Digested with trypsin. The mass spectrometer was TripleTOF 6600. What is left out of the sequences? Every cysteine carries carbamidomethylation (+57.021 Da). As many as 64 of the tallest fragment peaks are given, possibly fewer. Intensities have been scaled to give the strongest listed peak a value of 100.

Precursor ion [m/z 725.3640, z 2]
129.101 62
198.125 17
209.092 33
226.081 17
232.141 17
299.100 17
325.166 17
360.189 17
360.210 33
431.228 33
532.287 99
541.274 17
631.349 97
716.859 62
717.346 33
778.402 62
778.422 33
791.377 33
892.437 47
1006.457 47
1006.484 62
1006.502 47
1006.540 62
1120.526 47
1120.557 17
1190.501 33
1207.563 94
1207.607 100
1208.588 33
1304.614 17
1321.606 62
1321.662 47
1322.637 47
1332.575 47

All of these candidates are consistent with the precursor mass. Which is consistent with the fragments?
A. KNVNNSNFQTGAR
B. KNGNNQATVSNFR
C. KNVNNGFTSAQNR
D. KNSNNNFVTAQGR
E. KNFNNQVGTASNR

(D)
Count of matched b and y ions: 3 for A, 2 for B, 2 for C, 11 for D and 2 for E.

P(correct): 99%
Fragment matches:
232.141,y2
360.189,y3
431.228,y4
532.287,y5
631.349,y6
716.859,p-NH3++
778.422,y7
892.437,y8
1006.502,y9
1120.557,y10
1190.501,y11-NH3
1207.563,y11
1304.614,y12-NH3
1321.606,y12